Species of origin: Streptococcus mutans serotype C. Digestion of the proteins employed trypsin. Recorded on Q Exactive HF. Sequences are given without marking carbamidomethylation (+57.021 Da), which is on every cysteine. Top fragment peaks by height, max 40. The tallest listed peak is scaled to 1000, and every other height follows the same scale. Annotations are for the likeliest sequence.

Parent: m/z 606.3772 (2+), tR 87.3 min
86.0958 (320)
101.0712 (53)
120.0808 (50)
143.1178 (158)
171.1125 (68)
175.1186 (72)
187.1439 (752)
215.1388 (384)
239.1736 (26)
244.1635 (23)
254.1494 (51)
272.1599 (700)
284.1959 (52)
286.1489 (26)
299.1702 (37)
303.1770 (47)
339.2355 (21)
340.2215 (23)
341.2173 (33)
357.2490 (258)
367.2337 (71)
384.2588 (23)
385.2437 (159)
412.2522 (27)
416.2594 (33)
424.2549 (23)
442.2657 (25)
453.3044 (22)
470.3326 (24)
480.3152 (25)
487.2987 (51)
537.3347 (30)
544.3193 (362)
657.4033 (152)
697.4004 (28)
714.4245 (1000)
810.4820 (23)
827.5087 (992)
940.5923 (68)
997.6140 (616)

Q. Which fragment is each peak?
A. 714.4245 = y8+, 827.5087 = y9+, 187.1439 = a2+, 272.1599 = b3+, 997.6140 = y11+, 215.1388 = b2+, 544.3193 = y6+, 86.0958 = L/I immonium, 357.2490 = a4+, 385.2437 = b4+, 143.1178 = internal-LG-CO, 657.4033 = y7+, 175.1186 = y1+, 367.2337 = b4-H2O+, 171.1125 = internal-LG, 940.5923 = y10+, 284.1959 = internal-LGI, 254.1494 = b3-H2O+, 487.2987 = y5+, 303.1770 = y3+, 299.1702 = internal-GLGA, 341.2173 = internal-GIIG, 416.2594 = y4+, 537.3347 = b6-H2O+, 697.4004 = y8-NH3+, 286.1489 = y3-NH3+, 480.3152 = b5-H2O+, 810.4820 = y9-NH3+, 244.1635 = a3+

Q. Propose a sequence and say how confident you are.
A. TLGIIGLGAIGAR [0.99]

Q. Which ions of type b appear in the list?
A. b2, b3 and b4.

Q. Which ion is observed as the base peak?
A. The ion observed at m/z 714.4245 is y8+. It represents the last 8 residues (GLGAIGAR), charge 1+.